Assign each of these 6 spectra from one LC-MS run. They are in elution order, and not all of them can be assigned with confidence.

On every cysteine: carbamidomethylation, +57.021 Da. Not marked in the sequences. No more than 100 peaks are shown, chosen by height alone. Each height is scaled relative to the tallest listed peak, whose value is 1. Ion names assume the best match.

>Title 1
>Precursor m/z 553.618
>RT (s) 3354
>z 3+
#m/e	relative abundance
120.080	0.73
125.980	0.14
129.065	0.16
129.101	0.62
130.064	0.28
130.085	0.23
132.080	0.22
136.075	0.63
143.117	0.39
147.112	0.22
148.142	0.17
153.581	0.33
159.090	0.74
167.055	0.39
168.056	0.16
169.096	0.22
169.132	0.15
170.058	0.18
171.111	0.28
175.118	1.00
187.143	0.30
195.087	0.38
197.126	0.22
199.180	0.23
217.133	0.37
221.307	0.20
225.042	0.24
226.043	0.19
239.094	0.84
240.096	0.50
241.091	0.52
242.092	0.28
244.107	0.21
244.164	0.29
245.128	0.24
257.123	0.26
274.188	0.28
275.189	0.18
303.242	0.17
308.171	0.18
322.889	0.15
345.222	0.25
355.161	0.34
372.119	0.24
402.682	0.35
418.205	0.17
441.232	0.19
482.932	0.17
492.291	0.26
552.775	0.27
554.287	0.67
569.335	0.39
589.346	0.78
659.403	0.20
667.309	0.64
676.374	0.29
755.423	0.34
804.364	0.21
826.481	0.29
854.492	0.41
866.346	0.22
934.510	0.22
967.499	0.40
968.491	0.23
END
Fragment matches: y1 = 175.118, y5 = 667.309, y6 = 804.364, y6++ = 402.682, b2 = 171.111, b5 = 569.335, b6 = 755.423, b7 = 854.492, y2-NH3 = 245.128, a2 = 143.117, imm. F = 120.080, imm. W = 159.090
First choice: LGRLEWVHEEFSR isolated at M+1
Confidence: 99%
Next best: n/a
Modified residues: none
Monoisotopic mass: 1656.8372 Da
From protein: Ribonuclease D (rnd, A0A0K2GC38)
Species: Nitrospira moscoviensis
Residues the ladder does not order: L1-G2, R3-E5, E9-S12

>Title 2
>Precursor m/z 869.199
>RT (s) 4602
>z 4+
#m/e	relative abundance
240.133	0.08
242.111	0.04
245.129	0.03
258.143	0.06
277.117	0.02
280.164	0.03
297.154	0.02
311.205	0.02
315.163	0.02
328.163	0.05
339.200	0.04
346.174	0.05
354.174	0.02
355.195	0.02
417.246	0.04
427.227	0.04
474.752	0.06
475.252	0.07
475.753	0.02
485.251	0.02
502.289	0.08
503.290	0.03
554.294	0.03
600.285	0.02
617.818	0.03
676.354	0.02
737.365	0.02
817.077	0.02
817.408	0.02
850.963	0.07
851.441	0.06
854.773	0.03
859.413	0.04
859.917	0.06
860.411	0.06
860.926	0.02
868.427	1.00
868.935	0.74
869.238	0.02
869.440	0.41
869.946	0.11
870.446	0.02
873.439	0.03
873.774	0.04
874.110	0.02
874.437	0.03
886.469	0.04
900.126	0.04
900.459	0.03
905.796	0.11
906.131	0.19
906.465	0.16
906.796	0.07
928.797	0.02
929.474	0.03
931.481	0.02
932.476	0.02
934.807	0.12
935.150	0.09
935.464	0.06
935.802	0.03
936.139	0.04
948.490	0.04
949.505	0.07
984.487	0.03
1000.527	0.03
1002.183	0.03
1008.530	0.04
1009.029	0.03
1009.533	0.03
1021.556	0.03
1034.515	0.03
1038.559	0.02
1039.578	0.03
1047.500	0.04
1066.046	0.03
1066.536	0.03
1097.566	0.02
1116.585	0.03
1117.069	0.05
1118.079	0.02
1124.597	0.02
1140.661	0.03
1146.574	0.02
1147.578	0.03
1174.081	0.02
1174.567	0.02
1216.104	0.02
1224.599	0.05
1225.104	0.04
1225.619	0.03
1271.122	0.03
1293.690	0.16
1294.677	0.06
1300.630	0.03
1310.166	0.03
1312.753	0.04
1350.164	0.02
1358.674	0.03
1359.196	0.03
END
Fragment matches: y15++ = 850.963, y16++ = 886.469, y18++ = 1008.530, y19++ = 1066.046, y20++ = 1116.585, y21++ = 1174.081, y22++ = 1224.599, y24+++ = 873.439, y25+++ = 905.796, y26+++ = 934.807, b3 = 258.143, y22-NH3++ = 1216.104, y24-H2O++ = 1300.630, b3-H2O = 240.133, b4-H2O = 339.200, b6-H2O = 554.294, internal SPG = 242.111, internal TVN-H2O = 297.154, internal TVN = 315.163, internal SPGL = 355.195, y24+++ iso1 = 873.774, y24+++ iso2 = 874.110, y24+++ iso3 = 874.437, y25+++ iso1 = 906.131, y25+++ iso2 = 906.465, y25+++ iso3 = 906.796, y26+++ iso1 = 935.150, y18++ iso1 = 1009.029, y18++ iso2 = 1009.533, y22++ iso1 = 1225.104
First choice: GVTVNTVSPGLTDTDMLAPGYRETGAQLSPLRR isolated at M+1
Confidence: 85%
Next best: something else (prob. 15%)
Modified residues: none
Monoisotopic mass: 3471.7780 Da
From protein: Putative oxidoreductase (NITMOv2_0018, A0A0K2G7A5)
Species: Nitrospira moscoviensis
Residues the ladder does not order: G1-T3, V4-V7, G10-L11, M16-L17, P19-R33

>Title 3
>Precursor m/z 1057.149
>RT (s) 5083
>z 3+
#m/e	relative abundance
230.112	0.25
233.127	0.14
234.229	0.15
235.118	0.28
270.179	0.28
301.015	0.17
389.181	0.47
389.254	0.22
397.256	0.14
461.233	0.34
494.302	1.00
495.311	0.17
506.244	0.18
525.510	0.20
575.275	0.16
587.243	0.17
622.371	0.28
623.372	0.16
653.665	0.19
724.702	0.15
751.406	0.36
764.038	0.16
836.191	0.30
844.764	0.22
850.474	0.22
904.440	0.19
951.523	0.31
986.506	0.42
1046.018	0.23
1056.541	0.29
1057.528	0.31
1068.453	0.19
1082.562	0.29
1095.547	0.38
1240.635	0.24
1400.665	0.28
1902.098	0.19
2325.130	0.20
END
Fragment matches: y3 = 397.256, y4 = 494.302, y6 = 622.371, y7 = 751.406, y8 = 850.474, y9 = 951.523, y10 = 1082.562, y12 = 1240.635, y13 = 1400.665, b3 = 270.179, b8 = 904.440, internal TQ = 230.112, internal PH = 235.118, y6 iso1 = 623.372
First choice: VLGFTQEEVAAANDYCCGTMTVEGAPHLK isolated at M+1
Confidence: 85%
Next best: something else (prob. 15%)
Modified residues: only the fixed ones
Monoisotopic mass: 3167.4362 Da
From protein: Vitamin B12-dependent ribonucleotide reductase (nrdJ, A0A0K2GCN6)
Species: Nitrospira moscoviensis
Residues the ladder does not order: V1-G3, F4-E8, V9-C16, G18-T19, G24-A25, H27-K29

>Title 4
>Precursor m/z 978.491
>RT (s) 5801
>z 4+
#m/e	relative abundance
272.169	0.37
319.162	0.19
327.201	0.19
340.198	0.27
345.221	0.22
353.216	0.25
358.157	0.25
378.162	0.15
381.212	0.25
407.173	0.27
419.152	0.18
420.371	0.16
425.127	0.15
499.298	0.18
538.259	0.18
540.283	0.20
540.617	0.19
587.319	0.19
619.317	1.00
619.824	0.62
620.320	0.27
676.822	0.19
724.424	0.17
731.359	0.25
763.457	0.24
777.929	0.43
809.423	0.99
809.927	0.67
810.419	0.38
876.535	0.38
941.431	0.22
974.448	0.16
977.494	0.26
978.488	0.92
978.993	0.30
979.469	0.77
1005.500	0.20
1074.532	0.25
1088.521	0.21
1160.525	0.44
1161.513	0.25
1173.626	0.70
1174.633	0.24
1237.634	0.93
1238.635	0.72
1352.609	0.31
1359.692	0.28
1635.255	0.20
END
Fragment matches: y3 = 345.221, y6 = 724.424, y11 = 1237.634, y11++ = 619.317, y15++ = 809.423, b10 = 1005.500, b13 = 1352.609, b13++ = 676.822, y11-CH4SO = 1173.626, y11-CH4SO++ = 587.319, b11-H2O = 1074.532, b11-NH3++ = 538.259, internal LED = 358.157, internal PPSV = 381.212, y11++ iso1 = 619.824, y11++ iso2 = 620.320, y15++ iso1 = 809.927, y11-CH4SO iso1 = 1174.633, y11 iso1 = 1238.635
First choice: ALAHQGDLQASMEVLEDAVTVNPPSVPPAM(ox)THLELGR isolated at M+1
Confidence: 55%
Next best: something else (prob. 45%)

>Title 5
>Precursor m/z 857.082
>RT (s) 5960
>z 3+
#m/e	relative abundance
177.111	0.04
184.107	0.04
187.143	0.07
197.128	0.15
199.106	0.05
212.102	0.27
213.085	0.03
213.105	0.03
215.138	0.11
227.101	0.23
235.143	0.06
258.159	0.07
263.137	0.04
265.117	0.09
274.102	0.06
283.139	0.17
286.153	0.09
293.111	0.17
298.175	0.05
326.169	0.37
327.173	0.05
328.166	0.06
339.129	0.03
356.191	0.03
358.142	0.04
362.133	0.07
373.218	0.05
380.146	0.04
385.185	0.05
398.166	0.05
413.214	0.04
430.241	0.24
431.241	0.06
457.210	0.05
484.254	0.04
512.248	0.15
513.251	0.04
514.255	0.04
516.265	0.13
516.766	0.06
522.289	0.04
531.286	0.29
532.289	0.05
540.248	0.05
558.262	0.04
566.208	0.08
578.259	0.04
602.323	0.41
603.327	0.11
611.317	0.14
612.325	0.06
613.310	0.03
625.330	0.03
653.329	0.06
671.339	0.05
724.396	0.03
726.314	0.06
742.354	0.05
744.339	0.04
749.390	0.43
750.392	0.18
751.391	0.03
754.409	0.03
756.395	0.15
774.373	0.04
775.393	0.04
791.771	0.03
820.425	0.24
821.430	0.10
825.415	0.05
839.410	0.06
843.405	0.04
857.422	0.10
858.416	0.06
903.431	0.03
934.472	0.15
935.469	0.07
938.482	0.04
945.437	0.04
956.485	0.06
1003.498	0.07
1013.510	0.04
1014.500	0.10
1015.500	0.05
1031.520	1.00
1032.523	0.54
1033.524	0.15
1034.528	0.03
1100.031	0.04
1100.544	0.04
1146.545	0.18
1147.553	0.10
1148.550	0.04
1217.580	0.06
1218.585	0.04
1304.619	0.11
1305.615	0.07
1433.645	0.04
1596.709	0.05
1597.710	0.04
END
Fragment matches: y3 = 373.218, y4 = 430.241, y5 = 531.286, y6 = 602.323, y7 = 749.390, y8 = 820.425, y9 = 934.472, y10 = 1031.520, y10++ = 516.265, y11 = 1146.545, y12 = 1217.580, y13 = 1304.619, y14 = 1433.645, y15 = 1596.709, b2 = 215.138, b6 = 671.339, y3-NH3 = 356.191, y4-NH3 = 413.214, y5-NH3 = 514.255, y10-H2O = 1013.510, y10-NH3 = 1014.500, b2-H2O = 197.128, b3-H2O = 328.166, b6-H2O = 653.329, a2 = 187.143, internal PN-CO = 184.107, internal PT = 199.106, internal PN = 212.102, internal DP = 213.085, internal PE = 227.101, internal VY-CO = 235.143, internal VY = 263.137, internal YE-CO = 265.117, internal SAD = 274.102, internal PNA = 283.139, internal YE = 293.111, internal PEV = 326.169, internal MPE = 358.142, internal YES-H2O = 362.133, internal YES = 380.146, internal ADPN = 398.166, internal MPEV = 457.210, internal PN iso1 = 213.105, internal PEV iso1 = 327.173, y4 iso1 = 431.241, y10++ iso1 = 516.766, y5 iso1 = 532.289, y6 iso1 = 603.327, y7 iso1 = 750.392, y7 iso2 = 751.391, y8 iso1 = 821.430, y9 iso1 = 935.469, y10-NH3 iso1 = 1015.500, y10 iso1 = 1032.523, y10 iso2 = 1033.524, y10 iso3 = 1034.528, y11 iso1 = 1147.553, y11 iso2 = 1148.550, y12 iso1 = 1218.585, y13 iso1 = 1305.615, y15 iso1 = 1597.710
First choice: ITMPEVW(ox)VYESADPNAFATGPTR isolated at M+1
Confidence: 90%
Next best: n/a
Modified residues: oxidation on W7
Monoisotopic mass: 2567.2002 Da
From protein: Protease HtpX (htpX, A0A0K2G9D3)
Species: Nitrospira moscoviensis
Residues the ladder does not order: I1-T2, M3-V6, W7-V8, P21-R23

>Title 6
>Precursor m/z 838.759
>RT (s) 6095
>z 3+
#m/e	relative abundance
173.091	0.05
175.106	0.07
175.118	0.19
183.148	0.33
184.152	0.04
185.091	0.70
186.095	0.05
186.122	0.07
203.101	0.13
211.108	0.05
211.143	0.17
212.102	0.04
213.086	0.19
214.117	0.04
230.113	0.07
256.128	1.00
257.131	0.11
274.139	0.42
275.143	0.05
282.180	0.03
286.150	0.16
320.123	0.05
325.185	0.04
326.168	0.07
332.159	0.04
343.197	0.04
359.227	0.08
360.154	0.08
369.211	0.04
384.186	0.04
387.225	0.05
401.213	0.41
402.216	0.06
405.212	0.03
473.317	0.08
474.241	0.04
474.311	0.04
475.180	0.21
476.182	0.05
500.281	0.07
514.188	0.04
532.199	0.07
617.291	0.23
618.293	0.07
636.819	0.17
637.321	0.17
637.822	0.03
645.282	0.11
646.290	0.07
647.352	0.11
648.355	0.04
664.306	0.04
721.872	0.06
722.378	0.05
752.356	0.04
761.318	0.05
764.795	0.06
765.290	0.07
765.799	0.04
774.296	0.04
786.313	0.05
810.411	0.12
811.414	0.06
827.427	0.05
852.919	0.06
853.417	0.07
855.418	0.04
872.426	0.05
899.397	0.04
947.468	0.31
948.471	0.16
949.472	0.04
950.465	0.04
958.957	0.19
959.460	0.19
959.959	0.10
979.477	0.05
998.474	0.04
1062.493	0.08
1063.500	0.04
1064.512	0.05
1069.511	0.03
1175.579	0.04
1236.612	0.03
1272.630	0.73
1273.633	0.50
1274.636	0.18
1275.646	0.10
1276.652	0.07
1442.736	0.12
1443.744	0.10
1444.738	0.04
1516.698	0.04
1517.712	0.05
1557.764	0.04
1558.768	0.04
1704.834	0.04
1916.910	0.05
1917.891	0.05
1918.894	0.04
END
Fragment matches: y1 = 175.118, y3 = 401.213, y4 = 500.281, y5 = 647.352, y6 = 810.411, y7 = 947.468, y7++ = 474.241, y8 = 1062.493, y9 = 1175.579, y10 = 1272.630, y10++ = 636.819, y12 = 1442.736, y12++ = 721.872, y13 = 1557.764, y14 = 1704.834, y14++ = 852.919, y16 = 1916.910, y16++ = 958.957, b2 = 203.101, b3 = 274.139, b4 = 387.225, y2-H2O = 286.150, y3-NH3 = 384.186, b2-H2O = 185.091, b3-H2O = 256.128, b4-H2O = 369.211, a2 = 175.106, a4 = 359.227, internal TA = 173.091, internal LP-CO = 183.148, internal LP = 211.143, internal PD = 213.086, internal ALP = 282.180, internal FDG = 320.123, internal LPD = 326.168, internal PDF = 360.154, internal PDFD = 475.180, internal PDFDG = 532.199, internal PDFDGL = 645.282, internal LP-CO iso1 = 184.152, b2-H2O iso1 = 186.095, b3-H2O iso1 = 257.131, b3 iso1 = 275.143, y3 iso1 = 402.216, internal PDFD iso1 = 476.182, y10++ iso1 = 637.321, y10++ iso2 = 637.822, internal PDFDGL iso1 = 646.290, y5 iso1 = 648.355, y12++ iso1 = 722.378, y6 iso1 = 811.414, y14++ iso1 = 853.417, y7 iso1 = 948.471, y7 iso2 = 949.472, y16++ iso1 = 959.460, y16++ iso2 = 959.959, y8 iso1 = 1063.500, y8 iso2 = 1064.512, y10 iso1 = 1273.633, y10 iso2 = 1274.636, y10 iso3 = 1275.646, y12 iso1 = 1443.744, y12 iso2 = 1444.738, y13 iso1 = 1558.768
First choice: TTALPLPDFDGLPLDHYFVPER isolated at M+1
Confidence: 99%
Next best: n/a
Modified residues: none
Monoisotopic mass: 2512.2638 Da
From protein: Radical SAM core domain-containing protein (NITMOv2_1729, A0A0K2GBA0)
Species: Nitrospira moscoviensis
Residues the ladder does not order: P5-L6, P7-D8, G11-L12, P20-E21

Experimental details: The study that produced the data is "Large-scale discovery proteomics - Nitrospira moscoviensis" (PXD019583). Sample from Nitrospira moscoviensis. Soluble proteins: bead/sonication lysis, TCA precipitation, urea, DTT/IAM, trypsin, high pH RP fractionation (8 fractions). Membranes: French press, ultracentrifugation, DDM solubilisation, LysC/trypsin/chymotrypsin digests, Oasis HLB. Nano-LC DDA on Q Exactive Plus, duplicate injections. Digestion: trypsin.